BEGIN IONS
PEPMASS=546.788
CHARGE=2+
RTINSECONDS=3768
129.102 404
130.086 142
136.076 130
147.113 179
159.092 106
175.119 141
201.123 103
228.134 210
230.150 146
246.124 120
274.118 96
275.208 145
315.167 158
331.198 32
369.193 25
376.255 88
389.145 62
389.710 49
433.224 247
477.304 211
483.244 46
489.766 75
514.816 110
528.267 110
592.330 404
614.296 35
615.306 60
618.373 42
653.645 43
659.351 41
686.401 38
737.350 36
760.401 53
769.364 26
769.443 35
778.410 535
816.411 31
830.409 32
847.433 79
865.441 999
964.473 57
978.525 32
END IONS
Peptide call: GGLSWDTTKK
Confidence: 99%
PTMs: none
Formula: C48H77N13O16
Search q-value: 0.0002
Source protein: Heterogeneous nuclear ribonucleoprotein D0 (HNRNPD, Q14103)
Location: 102-111
Measured neutral mass: 1091.561 Da
Peptide ends: one end was not made by the enzyme
Order taken from the database: none
What each peak is: 865.441 y7 | 778.410 y6 | 592.330 y5 | 129.102 y1-H2O | 433.224 y7++ | 477.304 y4 | 228.134 b3 | 147.113 y1 | 315.167 b4 | 230.150 int(TK) | 275.208 y2 | 130.086 y1-NH3 | 246.124 int(SW-CO) | 159.092 immonium W | 201.123 int(LS) | 274.118 int(SW) | 376.255 y3 | 847.433 y7-H2O | 489.766 y8++ | 389.145 int(SWD) | 760.401 y6-H2O | 389.710 y6++ | 978.525 y8 | 331.198 int(TTK)

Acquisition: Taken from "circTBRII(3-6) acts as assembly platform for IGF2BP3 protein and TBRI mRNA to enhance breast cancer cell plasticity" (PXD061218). Origin (species): Homo sapiens. The study asks how a circular RNA from the TGF-β type II receptor gene, circTGFBR2(3-6), enhances TGF-β/SMAD signalling and EMT in breast cancer cells. To find its protein partners, MDA-MB-231 cell lysates were pulled down with a biotinylated probe against the circRNA back-splice junction or a LacZ control probe, and the captured proteins were identified by mass spectrometry. The deposited run is a single combined search result. Sample conditions: strain: MDA-MB-231; material: cell lysate; extract: RNA pull-down with biotinylated antisense probe, on-bead tryptic digest. The sample was digested using trypsin. Instrument and fragmentation method: Orbitrap Exploris 480, HCD.